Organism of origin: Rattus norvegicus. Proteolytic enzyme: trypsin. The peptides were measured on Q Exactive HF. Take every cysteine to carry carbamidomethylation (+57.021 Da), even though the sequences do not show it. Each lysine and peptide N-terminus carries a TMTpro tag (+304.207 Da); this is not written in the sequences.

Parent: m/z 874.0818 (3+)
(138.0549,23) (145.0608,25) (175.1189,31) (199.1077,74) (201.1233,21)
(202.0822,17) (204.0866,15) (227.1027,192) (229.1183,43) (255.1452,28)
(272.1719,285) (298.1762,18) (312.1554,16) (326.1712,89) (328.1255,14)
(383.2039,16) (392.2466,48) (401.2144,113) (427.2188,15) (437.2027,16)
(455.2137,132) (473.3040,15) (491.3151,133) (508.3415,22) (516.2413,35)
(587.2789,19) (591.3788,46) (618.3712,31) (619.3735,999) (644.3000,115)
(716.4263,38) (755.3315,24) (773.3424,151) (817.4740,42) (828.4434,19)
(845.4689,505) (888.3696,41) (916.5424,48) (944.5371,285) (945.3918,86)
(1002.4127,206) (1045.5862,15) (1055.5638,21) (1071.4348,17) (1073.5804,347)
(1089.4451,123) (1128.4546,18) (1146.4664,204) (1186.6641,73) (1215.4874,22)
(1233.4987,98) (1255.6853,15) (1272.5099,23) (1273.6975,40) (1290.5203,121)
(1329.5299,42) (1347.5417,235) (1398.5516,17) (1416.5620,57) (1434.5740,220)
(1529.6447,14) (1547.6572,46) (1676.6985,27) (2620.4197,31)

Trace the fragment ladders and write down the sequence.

At charge 3+, a precursor m/z of 874.0818 gives a neutral mass of 2619.224 Da.

y-ion ladder, read starting at the C-terminus, from H2O plus a proton (19.018):
y1 175.1189: +156.1011 = R
y2 272.1719: +97.0530 = P
y3 401.2144: +129.0425 = E
y4 516.2413: +115.0269 = D
y5 587.2789: +71.0376 = A
y6 644.3000: +57.0211 = G
y7 773.3424: +129.0424 = E
y8 888.3696: +115.0272 = D
y9 945.3918: +57.0222 = G
y10 1002.4127: +57.0209 = G
y11 1089.4451: +87.0324 = S
y12 1146.4664: +57.0213 = G
y13 1233.4987: +87.0323 = S
y14 1290.5203: +57.0216 = G
y15 1347.5417: +57.0214 = G
y16 1434.5740: +87.0323 = S
y17 1547.6572: +113.0832 = L/I
y18 1676.6985: +129.0413 = E
From the final y ion to the whole peptide (MH+): 943.53 = a stretch of undetermined residues

The b ions, taken from the N-terminus, build up from a proton (1.007):
b1 392.2466: +391.2393 = S with the terminal +304.21
b2 491.3151: +99.0685 = V
b3 619.3735: +128.0584 = Q
b4 716.4263: +97.0528 = P
b5 845.4689: +129.0426 = E
b6 944.5371: +99.0682 = V
b7 1073.5804: +129.0433 = E
b8 1186.6641: +113.0837 = L/I
b9 1273.6975: +87.0334 = S

Spectrum assigned to SVQPEVELSGGSGSGGDEGADEPR (calc. 2619.222 Da). The steps do not tell L from I, so the letters chosen there are not shown by the ladders.

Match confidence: confident
Labelled peaks:
b3: 619.37
b5: 845.47
b7: 1073.58
y2: 272.17
b6: 944.54
y15: 1347.54
y16: 1434.57
y10: 1002.41
y12: 1146.47
int. PE: 227.10
y7: 773.34
b2: 491.32
int. PEVE: 455.21
y11: 1089.45
y14: 1290.52
y6: 644.30
y3: 401.21
y13: 1233.50
int. PEV: 326.17
y9: 945.39
int. PE-28: 199.11
b8: 1186.66
y16-18: 1416.56
b1: 392.25
a6: 916.54
y17: 1547.66
a3: 591.38
int. EV: 229.12
y15-18: 1329.53
a5: 817.47
y8: 888.37
b9: 1273.70
b4: 716.43
y4: 516.24
y1: 175.12
y2-17: 255.15
y18: 1676.70
int. SG: 145.06
y7-18: 755.33
y14-18: 1272.51
y13-18: 1215.49
int. LS: 201.12
b7-18: 1055.56
y5: 587.28
b5-17: 828.44
y12-18: 1128.45
y11-18: 1071.43
int. SGG: 202.08
y3-18: 383.20
b9-18: 1255.69
b2-18: 473.30
a7: 1045.59
y17-18: 1529.64